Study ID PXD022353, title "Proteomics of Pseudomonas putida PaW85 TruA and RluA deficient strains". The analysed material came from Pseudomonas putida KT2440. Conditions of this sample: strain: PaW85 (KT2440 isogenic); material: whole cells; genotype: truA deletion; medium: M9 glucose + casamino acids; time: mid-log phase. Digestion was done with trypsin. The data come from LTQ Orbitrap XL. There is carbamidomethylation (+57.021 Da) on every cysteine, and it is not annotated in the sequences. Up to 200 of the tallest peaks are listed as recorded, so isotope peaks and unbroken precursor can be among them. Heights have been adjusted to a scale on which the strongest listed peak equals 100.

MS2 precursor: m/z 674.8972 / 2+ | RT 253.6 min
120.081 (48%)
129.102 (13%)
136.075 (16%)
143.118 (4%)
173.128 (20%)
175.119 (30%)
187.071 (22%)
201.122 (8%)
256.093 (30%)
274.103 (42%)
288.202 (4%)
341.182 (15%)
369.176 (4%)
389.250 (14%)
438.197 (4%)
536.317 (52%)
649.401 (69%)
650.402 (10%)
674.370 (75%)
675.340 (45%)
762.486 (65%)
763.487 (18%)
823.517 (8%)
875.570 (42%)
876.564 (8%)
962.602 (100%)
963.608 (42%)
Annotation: 175.119 -> y1+, 288.202 -> y2+, 389.250 -> y3+, 536.317 -> y4+, 649.401 -> y5+, 762.486 -> y6+, 875.570 -> y7+, 962.602 -> y8+, 187.071 -> b2+, 274.103 -> b3+, 256.093 -> b3-H2O+, 369.176 -> b4-H2O+, 173.128 -> int. SL-CO, 201.122 -> int. SL, 120.081 -> immonium F, 650.402 -> y5+ isotope, 763.487 -> y6+ isotope, 963.608 -> y8+ isotope
Best hit: ADSLSLLLFTLR
ID confidence: 99%
PTMs: none
Molecular formula: C62H105N15O18
Theoretical neutral mass: 1347.7762 Da
Explained intensity: 77%
Cleavages seen: 10 of 11
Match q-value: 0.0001
Source protein: Chemotaxis protein (PP_0802, Q88PP6)
Protein positions: 8-19
Order not fixed by the main ion series: A1-D2